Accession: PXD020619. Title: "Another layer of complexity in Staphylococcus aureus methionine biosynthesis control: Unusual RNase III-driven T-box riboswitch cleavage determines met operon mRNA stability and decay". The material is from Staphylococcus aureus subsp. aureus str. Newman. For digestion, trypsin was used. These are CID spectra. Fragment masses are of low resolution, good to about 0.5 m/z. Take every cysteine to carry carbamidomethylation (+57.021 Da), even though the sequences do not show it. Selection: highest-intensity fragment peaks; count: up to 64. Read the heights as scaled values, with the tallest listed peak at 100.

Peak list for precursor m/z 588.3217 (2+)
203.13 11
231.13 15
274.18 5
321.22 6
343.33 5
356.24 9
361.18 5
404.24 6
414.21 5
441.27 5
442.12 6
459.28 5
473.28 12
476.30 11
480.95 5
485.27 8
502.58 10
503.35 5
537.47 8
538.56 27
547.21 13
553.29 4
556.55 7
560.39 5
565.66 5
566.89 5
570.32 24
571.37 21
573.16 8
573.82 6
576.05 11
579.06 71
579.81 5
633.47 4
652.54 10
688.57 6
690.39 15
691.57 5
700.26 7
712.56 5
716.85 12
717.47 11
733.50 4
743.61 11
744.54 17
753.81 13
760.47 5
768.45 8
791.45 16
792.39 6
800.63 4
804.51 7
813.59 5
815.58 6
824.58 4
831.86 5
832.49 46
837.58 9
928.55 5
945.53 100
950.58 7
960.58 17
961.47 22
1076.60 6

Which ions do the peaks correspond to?
- y3, 361.18
- y4, 476.30
- y6, 717.47
- y7, 832.49
- y8, 945.53
- y8++, 473.28
- y9, 1076.60
- b2, 231.13
- y3-H2O, 343.33
- b4-H2O, 441.27
- b5-NH3, 570.32
- a2, 203.13
- precursor-H2O++, 579.06

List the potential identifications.
VMLDQIDLTK
Estimated confidence: 0.99

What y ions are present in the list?
y3, y4, y6, y7, y8 and y9.

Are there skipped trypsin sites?
Missed cleavages: none.